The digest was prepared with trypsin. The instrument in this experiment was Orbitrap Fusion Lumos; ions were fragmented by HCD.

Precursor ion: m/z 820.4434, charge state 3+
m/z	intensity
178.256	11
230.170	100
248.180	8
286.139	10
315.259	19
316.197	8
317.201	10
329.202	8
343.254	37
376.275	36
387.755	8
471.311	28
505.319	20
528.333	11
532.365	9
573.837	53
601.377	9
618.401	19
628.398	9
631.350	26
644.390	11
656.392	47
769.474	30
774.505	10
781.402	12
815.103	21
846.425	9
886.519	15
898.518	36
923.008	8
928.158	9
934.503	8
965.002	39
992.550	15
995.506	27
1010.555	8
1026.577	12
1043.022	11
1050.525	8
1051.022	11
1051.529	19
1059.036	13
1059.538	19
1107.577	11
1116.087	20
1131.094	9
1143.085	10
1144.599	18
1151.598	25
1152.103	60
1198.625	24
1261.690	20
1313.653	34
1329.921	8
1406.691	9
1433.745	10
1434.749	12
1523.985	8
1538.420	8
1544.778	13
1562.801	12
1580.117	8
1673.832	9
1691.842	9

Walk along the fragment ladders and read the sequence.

The precursor, m/z 820.4434 with charge state 3+, has neutral mass 2458.308 Da.

y series, C-terminal residue first, counted from water plus a proton (19.018):
y1 376.275: +357.257 = K(+229.16)
y2 505.319: +129.044 = E
y3 618.401: +113.082 = L/I
y4 774.505: +156.104 = R
y 1261.690: +487.185 = a gap (residues unknown)
y 1433.745: +172.055 = a gap consistent with D + G
From the final y ion to the whole peptide (MH+): 1025.57 = a gap (residues unknown)

b series | from N-terminus | start H+ (1.007):
b1 343.254: +342.247 = L/I with the terminal +229.16
b2 471.311: +128.057 = Q
b3 528.333: +57.022 = G
b4 656.392: +128.059 = Q
b5 769.474: +113.082 = L/I
b6 898.518: +129.044 = E
b7 1026.577: +128.059 = Q
b9 1198.625: +172.048 = a gap consistent with D + G
b10 1313.653: +115.028 = D

Given the precursor mass, the b ion at 1313.653 and the y ion at 774.505 break bonds that are 372.16 apart: possibly W + W

The steps fix (tmt)-LQGQLEQ<172.048>D<372.16>RLEK(tmt), where a mass stands for residues that they leave open. Read L as L or I.

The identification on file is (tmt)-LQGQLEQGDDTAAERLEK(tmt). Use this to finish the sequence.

172.048: GD, 172.048 by calculation
372.16: TAAE, 372.164 by calculation
Whole peptide: calculated 2458.307 Da, measured 2458.308.

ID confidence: 99%
Ion assignments: y1 at 376.275, y2 at 505.319, y3 at 618.401, y4 at 774.505, y4++ at 387.755, y8++ at 573.837, y9 at 1261.690, y9++ at 631.350, y11 at 1433.745, y12++ at 781.402, y17++ at 1059.036, b1 at 343.254, b2 at 471.311, b3 at 528.333, b4 at 656.392, b5 at 769.474, b6 at 898.518, b7 at 1026.577, b9 at 1198.625, b10 at 1313.653, y3-NH3 at 601.377, y5-NH3 at 886.519, y12-NH3 at 1544.778, y17-NH3++ at 1050.525, a1 at 315.259, a4 at 628.398, cleaved tag at 230.170, y17-NH3++ isotope at 1051.022, y17-NH3++ 2nd isotope at 1051.529, y17++ isotope at 1059.538, y11 isotope at 1434.749